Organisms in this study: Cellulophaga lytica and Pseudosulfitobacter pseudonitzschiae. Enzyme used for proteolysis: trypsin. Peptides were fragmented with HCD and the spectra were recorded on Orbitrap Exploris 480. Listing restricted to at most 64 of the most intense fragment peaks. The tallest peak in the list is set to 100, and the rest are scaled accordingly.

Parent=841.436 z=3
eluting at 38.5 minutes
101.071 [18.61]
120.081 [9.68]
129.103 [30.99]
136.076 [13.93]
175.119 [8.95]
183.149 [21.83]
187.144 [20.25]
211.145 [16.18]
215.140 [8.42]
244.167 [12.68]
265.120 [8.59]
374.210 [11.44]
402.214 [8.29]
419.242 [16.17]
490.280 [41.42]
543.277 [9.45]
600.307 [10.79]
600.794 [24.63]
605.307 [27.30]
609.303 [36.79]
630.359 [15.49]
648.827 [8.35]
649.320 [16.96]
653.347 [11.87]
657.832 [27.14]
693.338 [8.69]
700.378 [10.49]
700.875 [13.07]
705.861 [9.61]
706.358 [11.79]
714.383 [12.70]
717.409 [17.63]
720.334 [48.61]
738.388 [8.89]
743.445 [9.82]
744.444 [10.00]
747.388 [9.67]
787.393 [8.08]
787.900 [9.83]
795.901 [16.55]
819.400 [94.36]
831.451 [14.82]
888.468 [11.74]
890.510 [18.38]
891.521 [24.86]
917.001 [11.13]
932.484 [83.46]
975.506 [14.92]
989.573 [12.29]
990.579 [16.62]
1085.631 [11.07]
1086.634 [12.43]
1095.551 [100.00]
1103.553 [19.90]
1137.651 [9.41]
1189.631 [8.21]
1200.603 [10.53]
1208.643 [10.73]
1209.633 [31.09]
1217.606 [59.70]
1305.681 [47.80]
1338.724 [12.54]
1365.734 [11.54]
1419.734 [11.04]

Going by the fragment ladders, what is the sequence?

From precursor m/z 841.436 and charge 3+, the neutral mass comes to 2521.286 Da.

y-ion series, C-terminus onward, starting at 19.018 (water plus a proton):
y1 175.119: +156.101 = R
y3 419.242: +244.123 = a gap that may be F + P, or L/I + M (this step gives no order)
y4 490.280: +71.038 = A
y5 605.307: +115.027 = D
y6 720.334: +115.027 = D
y7 819.400: +99.066 = V
y8 932.484: +113.084 = L/I
y9 1095.551: +163.067 = Y
y10 1208.643: +113.092 = L/I
y11 1305.681: +97.038 = P
y12 1419.734: +114.053 = N
From the last y ion up to MH+: 1102.56 = residues not identified by this step

The b series is read from the N-terminus and starts from a proton (1.007):
b? 717.409: +716.402 = residues not identified by this step
b? 831.451: +114.042 = N
b? 888.468: +57.017 = G
b? 975.506: +87.038 = S
b? 1103.553: +128.047 = Q
b? 1217.606: +114.053 = N

So far the sequence reads [716.402]NGSQNPLYLVDDA[244.123]R, with masses in place of the unread parts. L is written for L/I.

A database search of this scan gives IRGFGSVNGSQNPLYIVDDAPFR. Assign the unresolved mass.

Gap 716.402 -> IRGFGSV (716.397)
Gap 244.123 -> PF (244.121)
Calculated mass 2521.271 Da; observed 2521.286 Da.

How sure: firm, 99%
What each peak is: {"101.071": "Imm-Q", "120.081": "Imm-F", "136.076": "Imm-Y", "175.119": "y1", "183.149": "PL-CO internal", "211.145": "PL internal", "374.210": "PLY internal", "402.214": "y3-NH3", "419.242": "y3", "490.280": "y4", "543.277": "b11-H2O^2+", "600.307": "b12-H2O^2+", "600.794": "b12-NH3^2+", "605.307": "y5", "609.303": "b12^2+", "648.827": "b13-H2O^2+", "649.320": "b13-NH3^2+", "653.347": "y11^2+", "657.832": "b13^2+", "700.378": "b7-NH3", "705.861": "b14-NH3^2+", "706.358": "b14-NH3^2+ 13C", "714.383": "b14^2+", "717.409": "b7", "720.334": "y6", "787.393": "b15-NH3^2+", "787.900": "b15-NH3^2+ 13C", "795.901": "b15^2+", "819.400": "y7", "831.451": "b8", "888.468": "b9", "932.484": "y8", "975.506": "b10", "1095.551": "y9", "1103.553": "b11", "1208.643": "y10", "1217.606": "b12", "1305.681": "y11", "1419.734": "y12"}